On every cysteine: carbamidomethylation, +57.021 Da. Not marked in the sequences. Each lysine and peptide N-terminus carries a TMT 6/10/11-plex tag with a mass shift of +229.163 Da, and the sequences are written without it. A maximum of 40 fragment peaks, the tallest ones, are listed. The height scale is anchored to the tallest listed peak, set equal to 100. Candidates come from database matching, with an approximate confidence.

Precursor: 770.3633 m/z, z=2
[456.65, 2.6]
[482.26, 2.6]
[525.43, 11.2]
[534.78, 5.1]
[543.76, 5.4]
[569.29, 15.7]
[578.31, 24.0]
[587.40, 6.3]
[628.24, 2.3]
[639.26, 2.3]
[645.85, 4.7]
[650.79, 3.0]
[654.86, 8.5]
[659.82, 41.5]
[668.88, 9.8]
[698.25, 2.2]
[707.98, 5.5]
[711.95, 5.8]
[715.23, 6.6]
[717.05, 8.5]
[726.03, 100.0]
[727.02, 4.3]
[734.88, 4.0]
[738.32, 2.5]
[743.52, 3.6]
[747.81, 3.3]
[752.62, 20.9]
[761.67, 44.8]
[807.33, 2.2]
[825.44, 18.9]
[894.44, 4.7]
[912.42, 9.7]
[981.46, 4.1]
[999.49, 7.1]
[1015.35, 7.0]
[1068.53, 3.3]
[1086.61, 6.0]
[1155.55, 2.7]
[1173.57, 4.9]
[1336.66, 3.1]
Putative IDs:
#1 TGHGGSVSSSSYNA (confidence 0.99)
Mods: only the fixed ones | Chemical formula: C60[13C]4H99N18[15N]O25 | Monoisotopic mass: 1538.7164 Da | Error: -2.8 ppm | Intensity explained: 75% | Cleavages seen: 9 of 13 | Source protein: 6-phosphogluconate dehydrogenase, decarboxylating (Pgd, P85968) | Location: 470-483 | Organism: Rattus norvegicus | Peptide ends: one end was not made by the enzyme | Order taken from the database: T1-H3, S6-V7
Assignments: b3 at 525.43, b11-18(2+) at 578.31, y6 at 628.24, b5 at 639.26, b12-18(2+) at 659.82, b12(2+) at 668.88, y7 at 715.23, b13-18(2+) at 717.05, b13(2+) at 726.03, p-18(2+) at 761.67, b7-18 at 807.33, b7 at 825.44, b8-18 at 894.44, b8 at 912.42, b9-18 at 981.46, b9 at 999.49, y11 at 1015.35, b10-18 at 1068.53, b10 at 1086.61, b11-18 at 1155.55, b11 at 1173.57, b12 at 1336.66

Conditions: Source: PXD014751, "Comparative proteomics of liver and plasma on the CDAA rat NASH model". The biological source of the sample is Rattus norvegicus. Sample details: strain: Han Wistar (RjHan:WI); time: 12 weeks on diet; diet: CDAA and CSAA animals mixed in one TMT plex. Proteolysis was carried out with trypsin. The peptide ions were fragmented by CID; the mass spectrometer was Orbitrap Fusion Lumos. MS2 resolution: low (0.5 m/z tolerance).